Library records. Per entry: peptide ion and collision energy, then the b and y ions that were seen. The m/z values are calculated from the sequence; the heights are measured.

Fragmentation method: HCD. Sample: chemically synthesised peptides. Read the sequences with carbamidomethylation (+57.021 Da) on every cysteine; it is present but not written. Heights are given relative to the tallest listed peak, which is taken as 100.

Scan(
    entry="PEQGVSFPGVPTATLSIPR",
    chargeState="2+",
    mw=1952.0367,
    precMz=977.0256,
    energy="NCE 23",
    productMz=[1681.8795, 1598.8900, 1442.8002, 1368.6794, 1355.7682, 1208.6997, 1111.6470, 1054.6255, 998.4942, 955.5571, 899.4258, 863.9780, 842.4043, 745.3515, 686.4196, 598.2831, 585.3719, 511.2511, 472.2878, 412.1827, 385.2558, 355.1612, 272.1717, 227.1026, 175.1190],
    abundance=[6, 2, 24, 2, 15, 100, 4, 2, 45, 72, 2, 15, 2, 48, 4, 15, 4, 35, 6, 5, 2, 15, 32, 2, 2],
    ann=["b_17+", "y_16+", "y_14+", "b_14+", "y_13+", "y_12+", "y_11+", "y_10+", "b_10+", "y_9+", "b_9+", "y_17++", "b_8+", "b_7+", "y_6+", "b_6+", "y_5+", "b_5+", "y_4+", "b_4+", "y_3+", "b_3+", "y_2+", "b_2+", "y_1+"]
)

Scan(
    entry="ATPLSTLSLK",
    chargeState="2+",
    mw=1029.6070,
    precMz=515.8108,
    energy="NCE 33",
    productMz=[858.5295, 761.4767, 648.3926, 561.3607, 480.2922, 460.3130, 429.7684, 347.2289, 260.1969, 173.0921, 147.1128],
    abundance=[54, 46, 87, 8, 3, 5, 100, 9, 5, 17, 9],
    ann=["y_8+", "y_7+", "y_6+", "y_5+", "y_9++", "y_4+", "y_8++", "y_3+", "y_2+", "b_2+", "y_1+"]
)

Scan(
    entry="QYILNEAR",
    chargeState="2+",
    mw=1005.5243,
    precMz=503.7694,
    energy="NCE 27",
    productMz=[878.4730, 715.4097, 602.3256, 489.2416, 405.2133, 375.1987, 358.2085, 301.6665, 292.1292, 246.1561, 175.1190],
    abundance=[7, 63, 100, 87, 9, 18, 7, 6, 18, 29, 7],
    ann=["y_7+", "y_6+", "y_5+", "y_4+", "b_3+", "y_3+", "y_6++", "y_5++", "b_2+", "y_2+", "y_1+"]
)

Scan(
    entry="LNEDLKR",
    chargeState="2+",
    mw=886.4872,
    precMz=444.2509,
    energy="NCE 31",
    productMz=[774.4105, 660.3675, 531.3250, 416.2980, 387.7089, 303.2139, 228.1343, 175.1190],
    abundance=[100, 100, 50, 30, 62, 9, 35, 49],
    ann=["y_6+", "y_5+", "y_4+", "y_3+", "y_6++", "y_2+", "b_2+", "y_1+"]
)

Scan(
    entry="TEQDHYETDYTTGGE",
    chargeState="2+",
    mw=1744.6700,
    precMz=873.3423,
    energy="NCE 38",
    productMz=[1383.5336, 1282.4858, 1135.4426, 1119.4225, 1004.3956, 972.3793, 903.3479, 774.3053, 694.2679, 641.7466, 627.2620, 611.2420, 560.2149, 502.7014, 474.1831, 464.1987, 452.1776, 363.1510, 359.1561, 262.1034, 231.0975, 205.0819, 148.0604],
    abundance=[1, 11, 2, 75, 11, 1, 39, 49, 2, 1, 2, 66, 10, 1, 12, 9, 4, 35, 5, 42, 24, 88, 100],
    ann=["b_11+", "b_10+", "y_10+", "b_9+", "b_8+", "y_9+", "b_7+", "b_6+", "y_12++", "b_10++", "y_6+", "b_5+", "b_9++", "b_8++", "b_4+", "y_5+", "b_7++", "y_4+", "b_3+", "y_3+", "b_2+", "y_2+", "y_1+"]
)

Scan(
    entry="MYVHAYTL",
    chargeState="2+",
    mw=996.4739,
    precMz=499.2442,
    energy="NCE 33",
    productMz=[765.3389, 703.3774, 604.3090, 602.2755, 531.2384, 467.2500, 433.6969, 394.1795, 383.1731, 301.6414, 295.1111, 266.1228, 233.1496, 132.1019],
    abundance=[44, 17, 21, 100, 40, 2, 2, 5, 2, 5, 21, 5, 63, 90],
    ann=["b_6+", "y_6+", "y_5+", "b_5+", "b_4+", "y_4+", "b_7++", "b_3+", "b_6++", "b_5++", "b_2+", "b_4++", "y_2+", "y_1+"]
)

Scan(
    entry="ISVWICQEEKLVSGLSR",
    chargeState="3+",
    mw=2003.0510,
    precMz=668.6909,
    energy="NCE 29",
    productMz=[1518.7944, 1405.7104, 1273.6245, 1245.6797, 1145.5295, 1117.6212, 988.5786, 945.9907, 902.4747, 887.4444, 859.5359, 852.9406, 759.9009, 731.4410, 703.3588, 637.3159, 623.3435, 618.3569, 599.3552, 559.3142, 519.2885, 494.7929, 486.2711, 432.2565, 430.2716, 375.2350, 300.1918, 262.1510, 201.1234, 175.1190],
    abundance=[2, 7, 2, 5, 2, 6, 7, 50, 39, 2, 6, 100, 77, 13, 62, 1, 6, 20, 3, 2, 42, 1, 9, 10, 2, 2, 2, 3, 23, 4],
    ann=["y_13+", "y_12+", "b_10+", "y_11+", "b_9+", "y_10+", "y_9+", "y_16++", "y_15++", "b_7+", "y_8+", "y_14++", "y_13++", "y_7+", "y_12++", "b_10++", "y_11++", "y_6+", "b_5+", "y_10++", "y_5+", "y_9++", "b_4+", "y_4+", "y_8++", "y_3+", "b_3+", "y_2+", "b_2+", "y_1+"]
)

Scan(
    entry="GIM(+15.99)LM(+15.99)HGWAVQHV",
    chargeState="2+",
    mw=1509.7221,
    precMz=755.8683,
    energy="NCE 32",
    productMz=[1256.5914, 1193.5884, 1080.5044, 1029.4645, 958.4274, 933.4689, 796.4100, 739.3886, 697.3288, 670.8156, 553.3093, 540.7558, 515.2359, 482.2722, 467.2381, 431.2323, 383.2037, 318.1482, 255.1452, 171.1128],
    abundance=[12, 16, 6, 12, 6, 26, 22, 7, 12, 6, 12, 6, 6, 11, 5, 10, 14, 34, 100, 13],
    ann=["b_11+", "y_10+", "y_9+", "b_9+", "b_8+", "y_8+", "y_7+", "y_6+", "b_12++", "y_11++", "y_5+", "y_9++", "b_9++", "y_4+", "y_8++", "b_4+", "y_3+", "b_3+", "y_2+", "b_2+"]
)

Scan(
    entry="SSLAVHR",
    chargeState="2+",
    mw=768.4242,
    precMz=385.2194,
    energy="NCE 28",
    productMz=[682.3995, 595.3674, 482.2834, 411.2463, 359.1925, 341.7034, 312.1779, 298.1874, 288.1554, 241.6453, 175.1190, 175.0713],
    abundance=[6, 43, 100, 46, 6, 14, 21, 30, 12, 6, 22, 20],
    ann=["y_6+", "y_5+", "y_4+", "y_3+", "b_4+", "y_6++", "y_2+", "y_5++", "b_3+", "y_4++", "y_1+", "b_2+"]
)

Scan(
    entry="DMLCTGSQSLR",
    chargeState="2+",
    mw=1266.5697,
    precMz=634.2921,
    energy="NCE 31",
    productMz=[1021.5095, 908.4254, 748.3948, 647.3471, 590.3256, 520.1894, 511.2584, 503.2936, 454.7164, 375.2350, 360.1588, 288.2030, 247.0747, 175.1190],
    abundance=[27, 100, 85, 53, 10, 1, 3, 5, 7, 8, 17, 3, 71, 8],
    ann=["y_9+", "y_8+", "y_7+", "y_6+", "y_5+", "b_4+", "y_9++", "y_4+", "y_8++", "y_3+", "b_3+", "y_2+", "b_2+", "y_1+"]
)

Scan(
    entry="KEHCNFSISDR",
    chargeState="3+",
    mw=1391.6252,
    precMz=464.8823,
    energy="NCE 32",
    productMz=[998.4360, 903.3777, 838.4053, 816.3458, 724.3624, 669.2773, 577.2940, 568.2511, 555.2344, 499.7216, 490.2620, 452.1925, 408.6765, 377.1779, 335.1423, 290.1459, 278.1208, 258.1448, 245.6346, 198.1055, 175.1190],
    abundance=[3, 6, 5, 3, 19, 11, 100, 3, 5, 1, 77, 9, 10, 91, 15, 7, 3, 2, 2, 1, 40],
    ann=["y_8+", "b_7+", "y_7+", "b_6+", "y_6+", "b_5+", "y_5+", "y_9++", "b_4+", "y_8++", "y_4+", "b_7++", "b_6++", "y_3+", "b_5++", "y_2+", "b_4++", "b_2+", "y_4++", "b_3++", "y_1+"]
)

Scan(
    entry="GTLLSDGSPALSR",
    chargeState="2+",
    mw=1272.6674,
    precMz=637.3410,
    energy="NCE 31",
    productMz=[1115.6055, 1002.5214, 889.4374, 802.4053, 687.3784, 630.3569, 543.3250, 472.2766, 385.2445, 375.2350, 272.1605, 262.1510, 175.1190, 159.0764],
    abundance=[2, 26, 100, 32, 34, 6, 21, 1, 3, 2, 14, 4, 3, 3],
    ann=["y_11+", "y_10+", "y_9+", "y_8+", "y_7+", "y_6+", "y_5+", "b_5+", "b_4+", "y_3+", "b_3+", "y_2+", "y_1+", "b_2+"]
)

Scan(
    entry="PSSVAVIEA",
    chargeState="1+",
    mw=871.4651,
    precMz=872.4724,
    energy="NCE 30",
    productMz=[783.4247, 654.3821, 541.2980, 442.2296, 371.1925, 332.1816, 272.1241, 185.0921],
    abundance=[7, 16, 86, 100, 30, 4, 19, 8],
    ann=["b_8+", "b_7+", "b_6+", "b_5+", "b_4+", "y_3+", "b_3+", "b_2+"]
)

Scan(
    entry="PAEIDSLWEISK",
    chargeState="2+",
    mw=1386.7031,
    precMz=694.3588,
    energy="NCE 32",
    productMz=[1290.6576, 1219.6205, 1090.5779, 1041.4888, 977.4938, 862.4669, 775.4349, 726.3668, 662.3508, 411.2238, 347.2289, 298.1397, 234.1448, 169.0972, 147.1128],
    abundance=[45, 37, 27, 14, 61, 34, 10, 14, 43, 15, 31, 100, 49, 76, 57],
    ann=["y_11+", "y_10+", "y_9+", "b_9+", "y_8+", "y_7+", "y_6+", "b_7+", "y_5+", "b_4+", "y_3+", "b_3+", "y_2+", "b_2+", "y_1+"]
)